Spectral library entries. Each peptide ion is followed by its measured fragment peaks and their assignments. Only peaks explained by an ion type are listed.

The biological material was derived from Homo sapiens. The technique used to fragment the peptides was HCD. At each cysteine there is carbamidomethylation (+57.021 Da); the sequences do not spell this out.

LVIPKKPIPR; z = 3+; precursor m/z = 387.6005
175.119	5	y1+
183.149	7	int IP-CO
185.164	68	a2+
211.145	4	int IP
213.159	33	b2+
226.154	40	int PK
241.656	3	y4++
255.146	6	y2-NH3+
257.197	9	int KK
272.170	13	y2+
305.705	8	y5++
339.238	5	int IPK
354.249	19	int PKK
369.752	7	y6++
385.258	2	y3+
418.278	100	y7++
467.333	4	int IPKK
474.820	28	y8++
482.307	97	y4+
524.356	8	y9++
564.383	2	int PKKPI
610.402	38	y5+
738.497	19	y6+
835.549	31	y7+
Reliability: near certain, 99%

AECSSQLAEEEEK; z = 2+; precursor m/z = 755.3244
129.103	59	y1-H2O+
130.086	10	y1-NH3+
133.043	93	imm(C(cam))
147.113	15	y1+
173.093	58	a2+
201.087	61	b2+
216.098	8	int SQ
220.075	9	int CS-CO
248.070	14	int CS
276.156	19	y2+
361.116	31	b3+
405.196	9	y3+
534.241	33	y4+
655.283	11	y11++
663.285	43	y5+
734.315	100	y6+
847.410	56	y7+
958.428	16	y8-NH3+
975.459	31	y8+
1062.497	64	y9+
1149.533	77	y10+
1309.541	38	y11+
Reliability: near certain, 99%

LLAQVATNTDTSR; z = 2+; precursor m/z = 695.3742
199.181	33	a2+
200.103	20	int AQ
227.176	42	b2+
298.213	6	b3+
299.172	8	int AQV
313.188	16	int LAQ
363.199	7	y3+
412.257	8	int LAQV
426.271	15	b4+
693.312	18	y6+
794.371	27	y7+
865.405	100	y8+
964.470	59	y9+
1092.534	16	y10+
1163.561	27	y11+
Reliability: near certain, 99%